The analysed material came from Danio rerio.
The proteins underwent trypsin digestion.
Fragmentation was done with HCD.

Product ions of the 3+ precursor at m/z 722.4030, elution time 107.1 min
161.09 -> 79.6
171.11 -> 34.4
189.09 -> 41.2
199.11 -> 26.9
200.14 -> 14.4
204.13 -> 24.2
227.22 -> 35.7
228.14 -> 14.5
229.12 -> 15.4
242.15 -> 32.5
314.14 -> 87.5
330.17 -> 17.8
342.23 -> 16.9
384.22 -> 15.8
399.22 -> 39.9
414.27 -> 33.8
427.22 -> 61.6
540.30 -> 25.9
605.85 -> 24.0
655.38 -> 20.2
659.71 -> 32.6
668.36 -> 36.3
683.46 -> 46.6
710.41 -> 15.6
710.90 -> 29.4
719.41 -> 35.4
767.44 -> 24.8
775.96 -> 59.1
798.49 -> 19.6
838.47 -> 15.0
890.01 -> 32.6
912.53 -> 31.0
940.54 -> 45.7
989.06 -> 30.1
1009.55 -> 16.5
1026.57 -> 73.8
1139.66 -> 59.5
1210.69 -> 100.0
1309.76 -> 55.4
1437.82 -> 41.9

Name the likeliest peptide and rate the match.
* TSPTDIIQVALNNDLRPIGK (confidence 99%)

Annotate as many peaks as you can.
204.13 is y2+; 414.27 is y4+; 683.46 is y6+; 342.23 is y6++; 798.49 is y7+; 912.53 is y8+; 1026.57 is y9+; 1139.66 is y10+; 1210.69 is y11+; 605.85 is y11++; 1309.76 is y12+; 655.38 is y12++; 1437.82 is y13+; 719.41 is y13++; 775.96 is y14++; 890.01 is y16++; 940.54 is y17++; 989.06 is y18++; 659.71 is y18+++; 189.09 is b2+; 1009.55 is y9-NH3+; 710.41 is y13-H2O++; 710.90 is y13-NH3++; 161.09 is a2+; 171.11 is int VA; 199.11 is int PT; 200.14 is int QV-CO; 228.14 is int QV; 229.12 is int DI; 242.15 is int IQ; 314.14 is int PTD; 330.17 is int TDI; 427.22 is int PTDI; 540.30 is int PTDII; 668.36 is int PTDIIQ